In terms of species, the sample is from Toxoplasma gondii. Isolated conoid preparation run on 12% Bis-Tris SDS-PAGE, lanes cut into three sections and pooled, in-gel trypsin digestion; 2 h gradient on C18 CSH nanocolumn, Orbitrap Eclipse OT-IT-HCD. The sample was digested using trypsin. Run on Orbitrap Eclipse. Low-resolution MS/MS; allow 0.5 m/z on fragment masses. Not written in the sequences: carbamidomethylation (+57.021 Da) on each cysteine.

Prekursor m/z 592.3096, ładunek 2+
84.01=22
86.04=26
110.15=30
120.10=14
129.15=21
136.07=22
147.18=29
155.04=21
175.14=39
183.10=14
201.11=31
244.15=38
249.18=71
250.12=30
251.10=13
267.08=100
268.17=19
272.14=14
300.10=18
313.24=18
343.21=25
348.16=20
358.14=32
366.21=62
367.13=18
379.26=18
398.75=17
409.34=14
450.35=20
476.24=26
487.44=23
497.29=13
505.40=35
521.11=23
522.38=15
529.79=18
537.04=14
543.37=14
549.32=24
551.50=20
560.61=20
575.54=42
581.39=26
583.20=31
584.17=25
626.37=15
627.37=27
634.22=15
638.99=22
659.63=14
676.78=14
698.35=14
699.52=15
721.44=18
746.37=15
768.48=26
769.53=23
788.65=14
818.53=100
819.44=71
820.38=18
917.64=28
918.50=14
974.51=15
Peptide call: EHVPTNYPVK (99%)
PTMs: none; Monoisotopic mass: 1182.6033 Da; Precursor mass error: +1.1 ppm; Bond coverage: 5 of 9; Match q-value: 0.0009; Source protein: Pre-mRNA processing splicing factor PRP8 (PRP8, A0A125YYU2); Position in protein: 635-644; Organism: Toxoplasma gondii; Order not shown by the fragments: E1-H2, T5-Y7, P8-V9
Ions assigned:
110.15 imm(H)
129.15 y(1)-H2O
136.07 imm(Y)
147.18 y(1)
249.18 b(2)-H2O
267.08 b(2)
343.21 y(3)
348.16 b(3)-H2O
366.21 b(3)
367.13 b(3) isotope
583.20 precursor-H2O++
721.44 y(6)
818.53 y(7)
917.64 y(8)
918.50 y(8) isotope